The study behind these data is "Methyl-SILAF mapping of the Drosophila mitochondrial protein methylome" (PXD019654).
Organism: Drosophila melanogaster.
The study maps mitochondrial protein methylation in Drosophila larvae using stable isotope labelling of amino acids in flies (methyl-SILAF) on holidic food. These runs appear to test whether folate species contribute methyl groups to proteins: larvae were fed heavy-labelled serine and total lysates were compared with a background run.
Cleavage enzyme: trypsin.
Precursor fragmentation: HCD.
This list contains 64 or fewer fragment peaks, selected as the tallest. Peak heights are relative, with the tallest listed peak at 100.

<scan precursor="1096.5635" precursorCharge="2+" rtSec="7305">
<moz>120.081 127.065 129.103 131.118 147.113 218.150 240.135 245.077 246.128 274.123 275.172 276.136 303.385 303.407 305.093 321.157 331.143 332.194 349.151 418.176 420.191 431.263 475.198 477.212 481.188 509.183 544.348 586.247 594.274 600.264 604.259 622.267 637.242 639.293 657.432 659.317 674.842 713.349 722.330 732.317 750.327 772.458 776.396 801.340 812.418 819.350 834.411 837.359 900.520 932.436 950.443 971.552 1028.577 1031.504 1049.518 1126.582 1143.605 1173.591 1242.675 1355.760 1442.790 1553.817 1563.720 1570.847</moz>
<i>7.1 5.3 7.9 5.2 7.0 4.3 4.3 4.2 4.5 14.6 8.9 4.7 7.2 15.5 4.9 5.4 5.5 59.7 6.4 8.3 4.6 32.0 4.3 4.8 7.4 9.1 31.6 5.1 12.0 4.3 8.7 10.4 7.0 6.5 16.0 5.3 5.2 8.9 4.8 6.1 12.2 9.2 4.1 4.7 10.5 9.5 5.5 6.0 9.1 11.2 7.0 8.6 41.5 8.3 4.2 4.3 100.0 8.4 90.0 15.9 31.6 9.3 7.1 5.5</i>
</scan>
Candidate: LC[Carbamidomethyl]GSGFQSIVN[Deamidated]GAQDILVGGAK
Confidence in the match: 0.99
Modified residues: carbamidomethylation on C2 and deamidation on N11
Elemental formula: C94H154N26O32S
Cleavages seen: 20 of 21
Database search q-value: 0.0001
Measured neutral mass: 2191.112 Da
Order taken from the database: L1-C2
What each peak is:
imm. F 120.081
y1-18 129.103
y1 147.113
y2 218.150
a2 246.128
b2 274.123
y3 275.172
internal FQ 276.136
internal C[Carbamidomethyl]GS 305.093
b3 331.143
y4 332.194
internal GSGF 349.151
b4 418.176
internal SGFQ 420.191
y5 431.263
b5 475.198
y6 544.348
a6 594.274
b6-18 604.259
b6 622.267
y7 657.432
a7 722.330
b7-18 732.317
b7 750.327
y8 772.458
b8-18 819.350
b8 837.359
y9 900.520
b9-18 932.436
b9 950.443
y10 971.552
y11 1028.577
b10-18 1031.504
b10 1049.518
y12-17 1126.582
y12 1143.605
y13 1242.675
y14 1355.760
y15 1442.790
y16-17 1553.817
y16 1570.847